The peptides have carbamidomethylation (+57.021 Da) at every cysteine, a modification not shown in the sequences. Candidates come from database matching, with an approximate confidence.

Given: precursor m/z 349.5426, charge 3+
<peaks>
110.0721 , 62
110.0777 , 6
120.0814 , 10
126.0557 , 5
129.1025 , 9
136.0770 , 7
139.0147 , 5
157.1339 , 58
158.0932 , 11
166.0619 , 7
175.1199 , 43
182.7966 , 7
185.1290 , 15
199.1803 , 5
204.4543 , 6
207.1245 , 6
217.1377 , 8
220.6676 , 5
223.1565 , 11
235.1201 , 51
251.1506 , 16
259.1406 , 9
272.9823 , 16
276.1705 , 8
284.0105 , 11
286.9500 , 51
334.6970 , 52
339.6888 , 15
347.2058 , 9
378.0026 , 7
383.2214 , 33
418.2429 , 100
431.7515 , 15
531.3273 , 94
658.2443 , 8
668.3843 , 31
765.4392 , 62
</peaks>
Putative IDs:
* LAPPHLAATR (0.99)
Modified residues: none | Monoisotopic mass: 1045.6033 Da | Intensity explained: 78% | Bonds covered: 8 of 9 | Organism: Homo sapiens | Order not fixed by the main ion series: L1-A2
Peaks accounted for:
175.1199 → y1
276.1705 → y2
347.2058 → y3
418.2429 → y4
531.3273 → y5
668.3843 → y6
334.6970 → y6^2
765.4392 → y7
383.2214 → y7^2
431.7515 → y8^2
185.1290 → b2
158.0932 → y1-NH3
259.1406 → y2-NH3
157.1339 → a2
207.1245 → PH-CO internal
223.1565 → HL-CO internal
235.1201 → PH internal
251.1506 → HL internal
110.0721 → imm H

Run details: The sample material stems from Homo sapiens. Dissociation method: HCD.